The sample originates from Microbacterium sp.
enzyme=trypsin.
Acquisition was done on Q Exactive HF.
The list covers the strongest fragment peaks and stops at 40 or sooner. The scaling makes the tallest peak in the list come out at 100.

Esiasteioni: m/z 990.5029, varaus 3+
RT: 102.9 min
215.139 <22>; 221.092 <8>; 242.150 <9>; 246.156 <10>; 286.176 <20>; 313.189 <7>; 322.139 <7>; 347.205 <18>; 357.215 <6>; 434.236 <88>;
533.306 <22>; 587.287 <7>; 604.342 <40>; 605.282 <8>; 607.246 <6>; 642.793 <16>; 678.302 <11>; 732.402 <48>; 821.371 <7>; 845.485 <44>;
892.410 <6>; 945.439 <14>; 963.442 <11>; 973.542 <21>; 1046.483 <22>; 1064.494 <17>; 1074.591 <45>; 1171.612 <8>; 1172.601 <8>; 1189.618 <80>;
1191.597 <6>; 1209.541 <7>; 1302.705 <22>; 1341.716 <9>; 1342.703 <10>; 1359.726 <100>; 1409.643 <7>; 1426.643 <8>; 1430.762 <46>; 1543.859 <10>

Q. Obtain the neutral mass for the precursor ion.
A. The m/z less the proton mass (1.00728), all multiplied by 3, is 2968.487 Da.

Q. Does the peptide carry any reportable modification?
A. Yes. Modification list: oxidation on M6.

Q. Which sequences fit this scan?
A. TLAATM[Oxidation]TDAATYGAALAGIDTQIQAVSTAR
Certainty: 0.99

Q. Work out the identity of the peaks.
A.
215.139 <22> b2; 221.092 <8> int. YG; 242.150 <9> int. QI; 246.156 <10> y2; 286.176 <20> b3; 313.189 <7> int. IQA; 322.139 <7> int. TYG; 347.205 <18> y3; 357.215 <6> b4; 434.236 <88> y4;
533.306 <22> y5; 587.287 <7> b6-H2O; 604.342 <40> y6; 605.282 <8> unassigned; 607.246 <6> unassigned; 642.793 <16> unassigned; 678.302 <11> unassigned; 732.402 <48> y7; 821.371 <7> b8; 845.485 <44> y8;
892.410 <6> b9; 945.439 <14> b10-H2O; 963.442 <11> b10; 973.542 <21> y9; 1046.483 <22> b11-H2O; 1064.494 <17> b11; 1074.591 <45> y10; 1171.612 <8> y11-H2O; 1172.601 <8> y11-NH3; 1189.618 <80> y11;
1191.597 <6> unassigned; 1209.541 <7> b12-H2O; 1302.705 <22> y12; 1341.716 <9> y13-H2O; 1342.703 <10> y13-NH3; 1359.726 <100> y13; 1409.643 <7> unassigned; 1426.643 <8> b15; 1430.762 <46> y14; 1543.859 <10> y15

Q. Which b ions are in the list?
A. b2, b3, b4, b8, b9, b10, b11 and b15.

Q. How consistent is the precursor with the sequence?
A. The calculated m/z is 990.5010, so the error is +1.9 ppm.